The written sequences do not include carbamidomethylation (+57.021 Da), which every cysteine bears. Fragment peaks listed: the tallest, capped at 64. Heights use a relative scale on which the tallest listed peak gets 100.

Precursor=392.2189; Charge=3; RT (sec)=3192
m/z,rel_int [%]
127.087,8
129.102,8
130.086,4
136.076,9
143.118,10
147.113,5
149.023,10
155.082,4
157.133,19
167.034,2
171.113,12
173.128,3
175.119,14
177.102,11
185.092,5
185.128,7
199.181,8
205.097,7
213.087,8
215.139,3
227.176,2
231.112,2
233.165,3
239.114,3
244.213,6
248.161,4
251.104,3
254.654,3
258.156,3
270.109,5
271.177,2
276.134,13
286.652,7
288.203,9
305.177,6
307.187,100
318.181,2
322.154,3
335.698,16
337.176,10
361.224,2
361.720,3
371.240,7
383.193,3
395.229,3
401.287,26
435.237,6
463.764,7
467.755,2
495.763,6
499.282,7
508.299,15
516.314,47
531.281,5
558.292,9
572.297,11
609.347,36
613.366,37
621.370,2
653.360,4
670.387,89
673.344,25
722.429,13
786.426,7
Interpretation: IAGFITHLM(+15.99)R
Confidence: 0.99
Could also be: none close
Chemical formula: C53H87N15O13S
Intensity explained: 30%
Backbone bonds with an ion: 8 of 9
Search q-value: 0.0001
Precursor neutral mass: 1173.635 Da
Stretches of unproven order: G3-F4
Ion assignments: [(157.13, "a2"), (175.12, "y1"), (185.13, "b2"), (254.65, "y4-CH4SO++"), (258.16, "y2-CH4SO"), (286.65, "y4++"), (305.18, "y5-CH4SO++"), (322.15, "y2"), (337.18, "y5++"), (371.24, "y3-CH4SO"), (435.24, "y3"), (463.76, "y8-CH4SO++"), (495.76, "y8++"), (499.28, "y9-CH4SO++"), (508.30, "y4-CH4SO"), (531.28, "y9++"), (572.30, "y4"), (609.35, "y5-CH4SO"), (673.34, "y5"), (722.43, "y6-CH4SO"), (786.43, "y6")]
Probably mixed in: LGPDILR/2 at m/z 392.24, with b2 171.11, y2 288.20, b4 383.19, y3 401.29, y4 516.31, y5 613.37, y6 670.39

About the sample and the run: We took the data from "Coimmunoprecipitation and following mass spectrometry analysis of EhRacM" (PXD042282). Taxonomy: Entamoeba histolytica HM-1:IMSS. The sample: strain: HM-1:IMSS; material: trophozoites; genotype: empty vector (pEhEx-HA mock); treatment: DSP crosslinking; medium: BIS medium; extract: anti-HA co-immunoprecipitation eluate. Digested with trypsin. Mass spectrometer: Orbitrap Fusion Lumos.